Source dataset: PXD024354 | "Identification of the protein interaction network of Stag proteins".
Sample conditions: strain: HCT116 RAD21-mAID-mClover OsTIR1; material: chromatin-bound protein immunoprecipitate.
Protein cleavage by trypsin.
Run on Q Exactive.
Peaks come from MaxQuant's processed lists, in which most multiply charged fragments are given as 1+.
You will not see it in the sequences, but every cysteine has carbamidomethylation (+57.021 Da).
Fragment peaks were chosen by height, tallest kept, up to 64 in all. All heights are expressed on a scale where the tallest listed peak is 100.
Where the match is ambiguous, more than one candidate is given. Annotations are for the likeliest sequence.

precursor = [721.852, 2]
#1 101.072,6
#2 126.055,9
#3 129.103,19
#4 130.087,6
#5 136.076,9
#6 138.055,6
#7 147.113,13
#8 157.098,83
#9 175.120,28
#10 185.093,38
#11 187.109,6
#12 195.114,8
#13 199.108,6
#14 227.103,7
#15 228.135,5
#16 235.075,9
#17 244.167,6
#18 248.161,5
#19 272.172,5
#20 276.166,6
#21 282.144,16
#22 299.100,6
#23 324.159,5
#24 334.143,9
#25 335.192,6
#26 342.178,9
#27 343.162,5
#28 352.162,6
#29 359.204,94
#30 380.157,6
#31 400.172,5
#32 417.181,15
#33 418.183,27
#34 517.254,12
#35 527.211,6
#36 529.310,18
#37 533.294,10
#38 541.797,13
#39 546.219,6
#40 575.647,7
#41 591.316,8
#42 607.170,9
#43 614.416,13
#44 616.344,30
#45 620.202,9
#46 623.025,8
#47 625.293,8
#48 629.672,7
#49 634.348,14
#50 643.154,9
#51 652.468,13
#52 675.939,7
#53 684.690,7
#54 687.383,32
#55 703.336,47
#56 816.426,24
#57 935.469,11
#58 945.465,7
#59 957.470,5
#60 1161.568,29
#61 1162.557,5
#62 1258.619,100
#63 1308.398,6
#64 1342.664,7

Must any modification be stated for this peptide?
Nope.

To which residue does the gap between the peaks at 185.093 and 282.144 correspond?
The gap comes to 97.051. The residue that fits is proline (P), residue mass 97.053.

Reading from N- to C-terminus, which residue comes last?
Lysine [K].

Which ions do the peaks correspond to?
y12 1258.619, a2 157.098, b2 185.093, y11 1161.568, y1-H2O 129.103, b3 282.144, y6 634.348, y1 147.113, y9 935.469, y5 533.294, y1-NH3 130.087, y3 335.192, y2 248.161, int. PPE 324.159

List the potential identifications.
SPPPESVDTPTSTK 0.99

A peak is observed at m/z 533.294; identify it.
The signal at m/z 533.294 is annotated y5: the last 5 residues (PTSTK), charge 1+.

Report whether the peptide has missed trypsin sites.
No missed sites.

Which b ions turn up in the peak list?
b2 and b3.